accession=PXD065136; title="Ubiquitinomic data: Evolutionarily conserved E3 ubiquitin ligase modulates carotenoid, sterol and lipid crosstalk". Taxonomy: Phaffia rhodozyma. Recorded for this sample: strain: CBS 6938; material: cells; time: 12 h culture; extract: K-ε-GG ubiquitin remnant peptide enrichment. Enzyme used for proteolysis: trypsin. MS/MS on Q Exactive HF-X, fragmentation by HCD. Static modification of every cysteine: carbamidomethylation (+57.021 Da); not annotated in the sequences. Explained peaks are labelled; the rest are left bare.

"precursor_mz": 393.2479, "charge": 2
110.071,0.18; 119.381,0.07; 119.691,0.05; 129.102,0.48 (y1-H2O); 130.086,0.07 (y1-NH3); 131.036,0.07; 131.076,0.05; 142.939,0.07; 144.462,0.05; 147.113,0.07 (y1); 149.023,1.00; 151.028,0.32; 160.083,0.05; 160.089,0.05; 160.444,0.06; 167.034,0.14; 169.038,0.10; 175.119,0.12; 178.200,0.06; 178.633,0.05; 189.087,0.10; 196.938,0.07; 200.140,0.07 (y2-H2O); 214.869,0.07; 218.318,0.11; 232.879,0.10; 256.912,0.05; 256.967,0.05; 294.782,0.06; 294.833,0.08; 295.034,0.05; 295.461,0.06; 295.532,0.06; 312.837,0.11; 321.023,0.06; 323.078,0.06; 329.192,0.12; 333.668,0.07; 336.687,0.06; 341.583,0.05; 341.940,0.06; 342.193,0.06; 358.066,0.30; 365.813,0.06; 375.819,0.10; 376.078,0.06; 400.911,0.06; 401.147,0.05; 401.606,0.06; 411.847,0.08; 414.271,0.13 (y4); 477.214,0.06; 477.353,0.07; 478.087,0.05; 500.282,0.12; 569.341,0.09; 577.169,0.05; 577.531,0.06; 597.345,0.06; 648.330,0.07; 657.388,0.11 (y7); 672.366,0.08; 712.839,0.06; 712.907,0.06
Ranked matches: {"KTAAPVAK": "fairly confident, 90%"}
Calculated monoisotopic mass: 784.4807 Da
Mass error: +0.7 ppm
Matched intensity: 14%
Backbone bonds with an ion: 3 of 7
Taxon: Phaffia rhodozyma
Precursor neutral mass: 784.481 Da
Order not fixed by the main ion series: T2-A4, P5-A7